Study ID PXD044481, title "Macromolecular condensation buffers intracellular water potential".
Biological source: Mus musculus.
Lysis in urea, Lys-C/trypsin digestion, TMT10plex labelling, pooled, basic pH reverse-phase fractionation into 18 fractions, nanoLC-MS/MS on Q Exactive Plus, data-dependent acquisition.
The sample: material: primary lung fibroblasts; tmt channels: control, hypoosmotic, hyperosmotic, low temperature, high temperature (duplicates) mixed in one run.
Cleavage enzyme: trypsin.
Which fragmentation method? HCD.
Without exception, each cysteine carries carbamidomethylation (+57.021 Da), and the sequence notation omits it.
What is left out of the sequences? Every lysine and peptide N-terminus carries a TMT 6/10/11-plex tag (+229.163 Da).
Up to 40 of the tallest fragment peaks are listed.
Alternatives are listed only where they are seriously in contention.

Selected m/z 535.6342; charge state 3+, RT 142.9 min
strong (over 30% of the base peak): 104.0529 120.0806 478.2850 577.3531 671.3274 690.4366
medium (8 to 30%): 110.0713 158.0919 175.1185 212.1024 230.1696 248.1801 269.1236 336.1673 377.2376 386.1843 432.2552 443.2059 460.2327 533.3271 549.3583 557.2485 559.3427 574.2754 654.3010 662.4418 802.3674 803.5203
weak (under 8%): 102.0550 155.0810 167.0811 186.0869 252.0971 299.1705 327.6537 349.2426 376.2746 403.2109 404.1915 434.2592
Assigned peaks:
175.12 y1+
403.21 y3+
460.23 y4+
574.28 y5+
671.33 y6+
336.17 y6++
802.37 y7+
377.24 b1+
478.29 b2+
577.35 b3+
690.44 b4+
803.52 b5+
158.09 y1-NH3+
386.18 y3-NH3+
443.21 y4-NH3+
557.25 y5-NH3+
654.30 y6-NH3+
327.65 y6-NH3++
559.34 b3-H2O+
349.24 a1+
549.36 a3+
662.44 a4+
155.08 int. GP
212.10 int. PN
269.12 int. PNG
104.05 imm M
120.08 imm F
230.17 intact tag
Potential peptides:
- FTVLLMPNGPMR | high, 99%
Mods: only the fixed ones; Elemental formula: C70[13C]4H122N17[15N]O17S2; Calculated mass: 1603.8781 Da; Precursor mass error: +1.6 ppm; Matched intensity: 89%; Bonds covered: 10 of 11; Observed mass: 1603.881 Da; Order not shown by the fragments: P10-M11